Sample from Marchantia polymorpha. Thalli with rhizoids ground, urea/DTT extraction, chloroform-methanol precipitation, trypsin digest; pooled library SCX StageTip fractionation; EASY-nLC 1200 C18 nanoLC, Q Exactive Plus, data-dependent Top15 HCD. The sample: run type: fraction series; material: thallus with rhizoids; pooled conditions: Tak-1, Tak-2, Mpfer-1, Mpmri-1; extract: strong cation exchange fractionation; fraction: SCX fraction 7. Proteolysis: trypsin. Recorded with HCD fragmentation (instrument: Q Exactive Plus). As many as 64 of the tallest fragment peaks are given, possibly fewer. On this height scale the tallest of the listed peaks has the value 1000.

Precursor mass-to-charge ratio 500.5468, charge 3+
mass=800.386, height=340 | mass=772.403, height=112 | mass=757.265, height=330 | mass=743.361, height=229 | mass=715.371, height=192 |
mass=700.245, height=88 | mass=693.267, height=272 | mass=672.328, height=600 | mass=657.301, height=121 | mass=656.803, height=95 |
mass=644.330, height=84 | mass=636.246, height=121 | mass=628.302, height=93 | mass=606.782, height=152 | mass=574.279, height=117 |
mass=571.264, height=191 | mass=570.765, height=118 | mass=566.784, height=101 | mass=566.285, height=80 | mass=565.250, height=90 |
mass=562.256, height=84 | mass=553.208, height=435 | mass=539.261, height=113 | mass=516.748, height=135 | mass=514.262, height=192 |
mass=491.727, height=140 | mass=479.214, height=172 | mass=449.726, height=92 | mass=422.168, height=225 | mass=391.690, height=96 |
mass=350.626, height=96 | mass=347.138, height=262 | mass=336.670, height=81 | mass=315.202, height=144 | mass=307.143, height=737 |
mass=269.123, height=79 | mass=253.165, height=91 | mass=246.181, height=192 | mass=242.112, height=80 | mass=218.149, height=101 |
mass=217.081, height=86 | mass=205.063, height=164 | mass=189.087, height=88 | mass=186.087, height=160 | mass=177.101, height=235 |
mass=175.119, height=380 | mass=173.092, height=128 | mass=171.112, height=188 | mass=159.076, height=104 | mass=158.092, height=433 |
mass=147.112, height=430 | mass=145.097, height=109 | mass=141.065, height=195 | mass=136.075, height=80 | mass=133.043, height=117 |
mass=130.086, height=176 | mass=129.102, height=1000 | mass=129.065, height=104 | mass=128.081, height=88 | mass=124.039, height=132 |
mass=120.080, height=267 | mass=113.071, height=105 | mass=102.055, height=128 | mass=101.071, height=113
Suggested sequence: LRDETGAGM(ox)MDC(cam)K [85%] or LRDETGAGMM(ox)DC(cam)K [15%]
Elemental formula: C57H98N18O23S3
Theoretical neutral mass: 1498.6214 Da
Mass error: -1.9 ppm
Bond coverage: 8 of 12
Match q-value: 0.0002
Protein: Elongation factor Ts, mitochondrial (EFTS, A0A176WAV9)
Species: Marchantia polymorpha
Neutral mass: 1498.619 Da
Order not shown by the fragments: L1-E4, T5-G6
Fragment ions (top candidate):
  147.112 y1
  307.143 y2
  422.168 y3
  553.208 y4
  700.245 y5
  350.626 y5++
  757.265 y6
  514.262 b4
  672.328 b6
  336.670 b6++
  743.361 b7
  800.386 b8
  129.102 y1-H2O
  130.086 y1-NH3
  636.246 y5-CH4SO
  693.267 y6-CH4SO
  253.165 b2-NH3
  391.690 b8-H2O++
  644.330 a6
  715.371 a7
  479.214 p-CH4SO+++
  186.087 GAG internal
  102.055 Imm-E
  133.043 Imm-C(cam)